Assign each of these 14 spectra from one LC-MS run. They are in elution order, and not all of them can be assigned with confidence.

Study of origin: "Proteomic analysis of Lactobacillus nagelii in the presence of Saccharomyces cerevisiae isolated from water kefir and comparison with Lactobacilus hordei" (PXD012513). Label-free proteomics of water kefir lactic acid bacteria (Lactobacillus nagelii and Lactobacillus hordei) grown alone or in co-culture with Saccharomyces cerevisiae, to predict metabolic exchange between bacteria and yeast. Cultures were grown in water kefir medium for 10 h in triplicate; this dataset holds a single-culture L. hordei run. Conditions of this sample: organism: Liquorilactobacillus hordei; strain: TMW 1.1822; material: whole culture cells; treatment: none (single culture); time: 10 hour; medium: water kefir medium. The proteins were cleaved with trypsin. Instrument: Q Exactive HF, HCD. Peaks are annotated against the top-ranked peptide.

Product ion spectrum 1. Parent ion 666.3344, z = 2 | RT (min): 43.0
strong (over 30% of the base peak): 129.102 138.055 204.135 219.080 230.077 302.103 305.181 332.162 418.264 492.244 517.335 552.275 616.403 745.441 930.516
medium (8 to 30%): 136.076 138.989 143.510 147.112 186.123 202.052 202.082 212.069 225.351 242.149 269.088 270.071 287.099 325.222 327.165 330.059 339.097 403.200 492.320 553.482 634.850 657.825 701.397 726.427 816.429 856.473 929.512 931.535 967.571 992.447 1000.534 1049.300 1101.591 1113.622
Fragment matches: {"y1": 147.112, "y2": 204.135, "y3": 305.181, "y4": 418.264, "y5": 517.335, "y6": 616.403, "y7": 745.441, "y9": 930.516, "y11": 1101.591, "b2": 230.077, "b3": 287.099, "y1-H2O": 129.102, "y2-H2O": 186.123, "y8-NH3": 856.473, "b2-H2O": 212.069, "b3-H2O": 269.088, "b3-NH3": 270.071, "a2": 202.082}
Candidate: DNGNGQEVVLTGK as its M+1 isotope 0.99
Precursor neutral mass: 1330.654 Da (M+1 peak)
Residues whose order the peaks leave open: D1-N2, G5-Q6

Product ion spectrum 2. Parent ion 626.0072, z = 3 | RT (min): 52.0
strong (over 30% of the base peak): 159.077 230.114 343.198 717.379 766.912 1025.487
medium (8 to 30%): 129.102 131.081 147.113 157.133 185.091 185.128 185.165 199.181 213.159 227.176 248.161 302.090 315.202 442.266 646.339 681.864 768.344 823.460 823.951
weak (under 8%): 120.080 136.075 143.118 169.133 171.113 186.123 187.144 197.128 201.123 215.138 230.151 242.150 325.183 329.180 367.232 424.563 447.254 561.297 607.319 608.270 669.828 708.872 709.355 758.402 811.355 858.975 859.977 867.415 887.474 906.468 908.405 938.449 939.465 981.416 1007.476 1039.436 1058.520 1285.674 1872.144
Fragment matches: {"y1": 147.113, "y2": 248.161, "y4": 447.254, "y5": 561.297, "y8": 906.468, "y11²⁺": 646.339, "y12²⁺": 681.864, "y13²⁺": 717.379, "y14²⁺": 766.912, "y15²⁺": 823.460, "y16²⁺": 858.975, "b2": 159.077, "b3": 230.114, "b4": 343.198, "b5": 442.266, "y1-H2O": 129.102, "y2-H2O": 230.151, "y13-NH3²⁺": 708.872, "y14-NH3²⁺": 758.402, "b4-H2O": 325.183, "a2": 131.081, "a4": 315.202, "internal VA-CO": 143.118, "internal AI-CO": 157.133, "internal VA": 171.113, "internal AI": 185.128, "internal IV-CO": 185.165, "internal IV": 213.159, "internal GAI": 242.150, "imm(F)": 120.080}
Candidate: TGAIVAATQRPTFNAQTK as its M+1 isotope 0.99
Precursor neutral mass: 1875.000 Da (M+1 peak)
Residues whose order the peaks leave open: T1-G2, T8-R10, P11-F13, A15-Q16

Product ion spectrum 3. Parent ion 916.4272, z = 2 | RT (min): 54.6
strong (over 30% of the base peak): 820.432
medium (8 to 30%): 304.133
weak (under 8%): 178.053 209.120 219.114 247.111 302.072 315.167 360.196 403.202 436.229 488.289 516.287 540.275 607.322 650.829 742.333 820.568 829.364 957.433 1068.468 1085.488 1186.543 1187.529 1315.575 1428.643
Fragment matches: {"y4": 540.275, "y6": 742.333, "y7": 829.364, "y8": 957.433, "y9": 1085.488, "y10": 1186.543, "y11": 1315.575, "y12": 1428.643, "b3": 304.133, "b4": 403.202, "b5": 516.287, "y9-NH3": 1068.468, "a5": 488.289, "internal M[Oxidation]VL": 360.196}
Candidate: GVM[Oxidation]VLETQQSSDTTYR as its M+1 isotope 0.99
Precursor neutral mass: 1830.840 Da (M+1 peak)
Residues whose order the peaks leave open: G1-M3, S11-D12, T13-R16

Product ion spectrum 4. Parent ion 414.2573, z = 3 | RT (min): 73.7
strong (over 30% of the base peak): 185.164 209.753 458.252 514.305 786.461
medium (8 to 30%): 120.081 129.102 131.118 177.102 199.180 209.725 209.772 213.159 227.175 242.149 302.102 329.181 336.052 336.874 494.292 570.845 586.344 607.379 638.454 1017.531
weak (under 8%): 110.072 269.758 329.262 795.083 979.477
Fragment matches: {"y3": 458.252, "y4": 586.344, "y6": 786.461, "y8²⁺": 514.305, "y9²⁺": 570.845, "b2": 213.159, "a2": 185.164, "internal IL-CO": 199.180, "internal IL": 227.175, "internal LQ": 242.149, "internal LQS": 329.181}
Candidate: VILQSLKPWR as its M+1 isotope 0.99
Precursor neutral mass: 1239.750 Da (M+1 peak)
Residues whose order the peaks leave open: L3-Q4, S5-L6, P8-R10

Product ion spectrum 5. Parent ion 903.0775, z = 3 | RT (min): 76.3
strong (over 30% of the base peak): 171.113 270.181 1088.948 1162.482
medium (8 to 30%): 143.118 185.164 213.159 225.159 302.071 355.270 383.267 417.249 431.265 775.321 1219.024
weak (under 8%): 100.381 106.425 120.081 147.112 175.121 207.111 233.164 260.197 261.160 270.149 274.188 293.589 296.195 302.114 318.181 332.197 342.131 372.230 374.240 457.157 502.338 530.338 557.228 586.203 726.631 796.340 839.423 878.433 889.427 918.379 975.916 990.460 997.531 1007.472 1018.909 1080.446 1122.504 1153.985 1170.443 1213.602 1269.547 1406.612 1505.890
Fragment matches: {"y1": 147.112, "y2": 260.197, "y3": 374.240, "y8": 878.433, "y9": 1007.472, "y10": 1122.504, "y11": 1269.547, "y12": 1406.612, "y14²⁺": 796.340, "y16²⁺": 918.379, "y17²⁺": 975.916, "y19²⁺": 1088.948, "y20²⁺": 1162.482, "y21²⁺": 1219.024, "b2": 171.113, "b3": 270.181, "b4": 383.267, "b5": 530.338, "y19-NH3²⁺": 1080.446, "y20-NH3²⁺": 1153.985, "a2": 143.118, "a4": 355.270, "a5": 502.338, "internal VI-CO": 185.164, "internal VI": 213.159, "internal IF-CO": 233.164, "internal IF": 261.160, "internal PED": 342.131, "internal PEDD": 457.157, "internal PEDDE": 586.203, "imm(F)": 120.081}
Candidate: AVVIFPEDDEGQHFDENSSSENLK as its M+1 isotope 0.99
Precursor neutral mass: 2706.211 Da (M+1 peak)
Residues whose order the peaks leave open: A1-V2, P6-E7, D9-E10, G11-Q12, N17-E21

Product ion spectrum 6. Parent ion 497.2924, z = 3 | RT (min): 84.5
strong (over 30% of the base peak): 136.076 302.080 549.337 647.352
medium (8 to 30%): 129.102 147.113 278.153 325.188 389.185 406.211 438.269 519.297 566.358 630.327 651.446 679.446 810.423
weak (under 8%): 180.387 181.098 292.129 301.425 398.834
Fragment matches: {"y1": 147.113, "y2": 278.153, "y3": 406.211, "y4": 519.297, "y5": 647.352, "y6": 810.423, "b5": 566.358, "b6": 679.446, "y1-H2O": 129.102, "y3-NH3": 389.185, "y5-NH3": 630.327, "b5-NH3": 549.337, "internal YQ": 292.129, "internal PLN": 325.188, "internal LPLN": 438.269, "imm(Y)": 136.076}
Candidate: KLPLNLYQIQMK as its M+1 isotope 0.99
Precursor neutral mass: 1488.855 Da (M+1 peak)
Residues whose order the peaks leave open: K1-N5

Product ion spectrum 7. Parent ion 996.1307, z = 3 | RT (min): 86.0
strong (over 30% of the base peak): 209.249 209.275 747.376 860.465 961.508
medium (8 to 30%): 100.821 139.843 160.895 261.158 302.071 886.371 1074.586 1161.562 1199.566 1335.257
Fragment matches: {"y6": 747.376, "y7": 860.465, "y8": 961.508, "y9": 1074.586, "b2": 261.158, "b10": 1161.562}
Candidate: LFISHQC[Carbamidomethyl]GFASC[Carbamidomethyl]DSGNELTISQQWAK as its M+2 isotope 0.60
Precursor neutral mass: 2985.370 Da (M+2 peak)

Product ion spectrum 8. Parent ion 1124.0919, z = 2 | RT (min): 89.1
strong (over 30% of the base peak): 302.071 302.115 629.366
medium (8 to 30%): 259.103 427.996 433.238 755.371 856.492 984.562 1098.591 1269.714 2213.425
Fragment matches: {"y5": 433.238, "y7": 629.366, "y10": 856.492, "y12": 984.562, "y13": 1098.591, "b3": 259.103}
Candidate: SNGIFLSSQTINGAGGLPVGTAGK as its M+1 isotope 0.90
Precursor neutral mass: 2246.169 Da (M+1 peak)
Residues whose order the peaks leave open: S1-G3, I4-I11, G13-A14, G15-L17, P18-V19, G20-K24

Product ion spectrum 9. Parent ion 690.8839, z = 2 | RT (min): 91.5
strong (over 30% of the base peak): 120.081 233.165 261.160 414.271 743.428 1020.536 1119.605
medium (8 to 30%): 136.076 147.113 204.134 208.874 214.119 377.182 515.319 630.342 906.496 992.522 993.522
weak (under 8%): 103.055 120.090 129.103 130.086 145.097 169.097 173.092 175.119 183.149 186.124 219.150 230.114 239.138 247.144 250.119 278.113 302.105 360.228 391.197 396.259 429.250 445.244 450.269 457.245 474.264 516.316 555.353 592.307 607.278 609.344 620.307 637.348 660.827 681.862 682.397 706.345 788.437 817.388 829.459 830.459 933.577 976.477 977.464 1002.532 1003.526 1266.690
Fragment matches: {"y1": 147.113, "y2": 204.134, "y4": 414.271, "y5": 515.319, "y6": 630.342, "y7": 743.428, "y8": 906.496, "y9": 1020.536, "y10": 1119.605, "b2": 261.160, "b3": 360.228, "y1-H2O": 129.103, "y1-NH3": 130.086, "y2-H2O": 186.124, "y4-H2O": 396.259, "y9-H2O": 1002.532, "b4-NH3": 457.245, "b5-NH3": 620.307, "a2": 233.165, "precursor-NH3²⁺": 681.862, "internal VN": 214.119, "internal FV-CO": 219.150, "internal FV": 247.144, "internal NY-CO": 250.119, "internal NY": 278.113, "internal VNY": 377.182, "internal NYI": 391.197, "imm(F)": 120.081, "imm(Y)": 136.076}
Candidate: LFVNYIDTPIGK as its M+1 isotope 0.99
Precursor neutral mass: 1379.753 Da (M+1 peak)
Residues whose order the peaks leave open: L1-F2, P9-I10

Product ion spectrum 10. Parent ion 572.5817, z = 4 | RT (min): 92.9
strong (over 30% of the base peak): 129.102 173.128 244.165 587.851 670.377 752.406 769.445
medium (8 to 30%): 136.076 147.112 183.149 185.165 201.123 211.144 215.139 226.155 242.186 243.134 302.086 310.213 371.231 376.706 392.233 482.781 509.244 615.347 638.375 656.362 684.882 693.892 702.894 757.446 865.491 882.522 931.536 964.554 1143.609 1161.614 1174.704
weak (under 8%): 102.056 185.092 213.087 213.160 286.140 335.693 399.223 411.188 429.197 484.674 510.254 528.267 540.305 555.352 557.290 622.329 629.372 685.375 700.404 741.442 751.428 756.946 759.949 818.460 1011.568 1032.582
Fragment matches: {"y1": 147.112, "y2": 244.165, "y7": 615.347, "y8": 752.406, "y8²⁺": 376.706, "y9": 865.491, "y10": 964.554, "y10²⁺": 482.781, "y12": 1174.704, "y12²⁺": 587.851, "y12³⁺": 392.233, "y13²⁺": 638.375, "y14²⁺": 702.894, "b2": 242.186, "b3": 371.231, "b5": 555.352, "b6": 670.377, "b6²⁺": 335.693, "b7": 769.445, "b8": 882.522, "b9": 1011.568, "y1-H2O": 129.102, "y2-H2O": 226.155, "y13-H2O²⁺": 629.372, "y14-H2O²⁺": 693.892, "b7-H2O": 751.428, "internal PL-CO": 183.149, "internal VI-CO": 185.165, "internal PL": 211.144, "internal VI": 213.160, "internal EL-CO": 215.139, "internal EL": 243.134, "internal ADV": 286.140, "internal PLV": 310.213, "internal LADV": 399.223, "internal ELAD": 429.197, "imm(E)": 102.056}
Candidate: LKELADVIETPLVLHGGSGIPK as its M+1 isotope 0.99
Precursor neutral mass: 2286.298 Da (M+1 peak)
Residues whose order the peaks leave open: L1-K2, L4-A5, P11-L12, G16-I20

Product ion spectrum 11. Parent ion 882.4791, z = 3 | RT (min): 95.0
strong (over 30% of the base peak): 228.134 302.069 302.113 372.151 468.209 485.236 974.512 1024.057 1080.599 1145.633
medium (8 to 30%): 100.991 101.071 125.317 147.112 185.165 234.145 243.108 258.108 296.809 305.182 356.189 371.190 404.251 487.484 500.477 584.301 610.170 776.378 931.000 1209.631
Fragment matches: {"y1": 147.112, "y2": 234.145, "y3": 305.182, "y4": 404.251, "y16²⁺": 931.000, "y17²⁺": 974.512, "y18²⁺": 1024.057, "y19²⁺": 1080.599, "b2": 228.134, "b3": 356.189, "b4": 485.236, "b4-NH3": 468.209, "internal NQ": 243.108, "internal QE": 258.108, "internal QEL": 371.190, "internal NQE": 372.151, "imm(Q)": 101.071}
Candidate: INQELVSYDETLLERPQIVVASK as its M+1 isotope 0.90
Precursor neutral mass: 2644.415 Da (M+1 peak)
Residues whose order the peaks leave open: I1-N2, Y8-V19

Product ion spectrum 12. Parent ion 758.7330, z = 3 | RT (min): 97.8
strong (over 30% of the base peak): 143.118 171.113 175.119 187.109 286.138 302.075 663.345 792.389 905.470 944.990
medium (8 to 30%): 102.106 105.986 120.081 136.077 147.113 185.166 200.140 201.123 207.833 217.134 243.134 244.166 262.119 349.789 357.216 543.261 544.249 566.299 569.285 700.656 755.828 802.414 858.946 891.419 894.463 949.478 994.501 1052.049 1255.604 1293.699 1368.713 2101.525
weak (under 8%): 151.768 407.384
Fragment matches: {"y1": 175.119, "y4": 566.299, "y5": 663.345, "y6": 792.389, "y7": 905.470, "y13²⁺": 802.414, "y14²⁺": 858.946, "y15²⁺": 894.463, "y16²⁺": 944.990, "y18²⁺": 1052.049, "b2": 171.113, "b3": 286.138, "b12": 1255.604, "b13": 1368.713, "a2": 143.118, "internal VT": 201.123, "internal EL": 243.134, "imm(Y)": 136.077}
Candidate: GLDVTAIREGNELIEPLYDR as its M+1 isotope 0.99
Precursor neutral mass: 2273.177 Da (M+1 peak)
Residues whose order the peaks leave open: G1-L2, R8-E12, L17-D19

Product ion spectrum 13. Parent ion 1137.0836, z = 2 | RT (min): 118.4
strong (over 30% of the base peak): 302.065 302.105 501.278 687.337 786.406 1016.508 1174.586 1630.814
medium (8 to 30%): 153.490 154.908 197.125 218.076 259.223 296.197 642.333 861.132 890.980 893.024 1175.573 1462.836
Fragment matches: {"y5": 501.278, "y7": 687.337, "y8": 786.406, "y10": 1016.508, "y12": 1174.586, "y16": 1630.814, "b6": 642.333}
Candidate: LVESNVLDEVSAMVVGEPTAGR as its M+1 isotope 0.90
Precursor neutral mass: 2272.153 Da (M+1 peak)
Residues whose order the peaks leave open: L1-V6, L7-V10, S11-A12, M13-V14, G16-E17, P18-R22

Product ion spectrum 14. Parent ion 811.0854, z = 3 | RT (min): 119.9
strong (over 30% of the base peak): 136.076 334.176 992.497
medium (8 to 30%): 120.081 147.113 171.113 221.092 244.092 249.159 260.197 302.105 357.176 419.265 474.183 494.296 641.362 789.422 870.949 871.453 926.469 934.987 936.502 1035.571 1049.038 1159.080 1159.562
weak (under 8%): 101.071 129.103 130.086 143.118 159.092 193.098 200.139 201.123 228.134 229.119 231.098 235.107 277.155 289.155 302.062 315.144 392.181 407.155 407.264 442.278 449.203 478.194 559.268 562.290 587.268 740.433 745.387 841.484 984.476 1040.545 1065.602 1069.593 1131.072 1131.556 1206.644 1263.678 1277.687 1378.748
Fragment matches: {"y1": 147.113, "y2": 260.197, "y3": 407.264, "y4": 494.296, "y5": 641.362, "y6": 740.433, "y7": 841.484, "y9": 1069.593, "y10": 1206.644, "y11": 1277.687, "y12": 1378.748, "y14²⁺": 789.422, "y15²⁺": 870.949, "y16²⁺": 934.987, "y17²⁺": 992.497, "y18²⁺": 1049.038, "y20²⁺": 1159.080, "b2": 171.113, "b3": 334.176, "b5": 562.290, "y1-H2O": 129.103, "y1-NH3": 130.086, "y13-NH3²⁺": 745.387, "y16-NH3²⁺": 926.469, "a2": 143.118, "internal GY-CO": 193.098, "internal TV": 201.123, "internal GY": 221.092, "internal LD": 229.119, "internal YA": 235.107, "internal DQ": 244.092, "internal YL-CO": 249.159, "internal YL": 277.155, "internal LDQ": 357.176, "internal YLD": 392.181, "internal DQY": 407.155, "internal GYLD": 449.203, "internal DQYA": 478.194, "imm(Q)": 101.071, "imm(F)": 120.081, "imm(Y)": 136.076, "y15²⁺ iso1": 871.453}
Candidate: IGYLDQYAQTAHDLTVFSFLK as its M+1 isotope 0.99
Precursor neutral mass: 2430.234 Da (M+1 peak)
Residues whose order the peaks leave open: A8-Q9, D13-L14